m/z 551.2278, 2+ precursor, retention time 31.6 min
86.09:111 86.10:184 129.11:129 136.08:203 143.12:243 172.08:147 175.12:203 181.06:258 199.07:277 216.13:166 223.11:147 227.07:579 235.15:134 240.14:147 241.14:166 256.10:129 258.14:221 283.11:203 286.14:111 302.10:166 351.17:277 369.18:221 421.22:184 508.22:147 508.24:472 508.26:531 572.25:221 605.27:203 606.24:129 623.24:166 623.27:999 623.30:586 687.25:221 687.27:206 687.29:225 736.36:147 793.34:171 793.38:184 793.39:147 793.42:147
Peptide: EDGIDSYM[Oxidation]R
Estimated confidence: 0.98
Chemical formula: C44H68N12O19S | Precursor error: -3.1 ppm | Intensity explained: 19% | Bond coverage: 4 of 8 | Order not shown by the fragments: E1-G3, S6-M8
Ion assignments: 86.09 = Imm-L/I, 175.12 = y1, 227.07 = b2-H2O, 302.10 = b3, 421.22 = y3-CH4SO, 572.25 = y4, 687.27 = y5, 736.36 = y6-CH4SO

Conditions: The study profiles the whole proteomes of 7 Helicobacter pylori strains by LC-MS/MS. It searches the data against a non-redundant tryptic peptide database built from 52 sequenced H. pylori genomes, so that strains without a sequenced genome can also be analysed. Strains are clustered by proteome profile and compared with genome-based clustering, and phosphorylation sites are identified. Sample details: organism: Helicobacter pylori. The enzyme used for digestion was trypsin.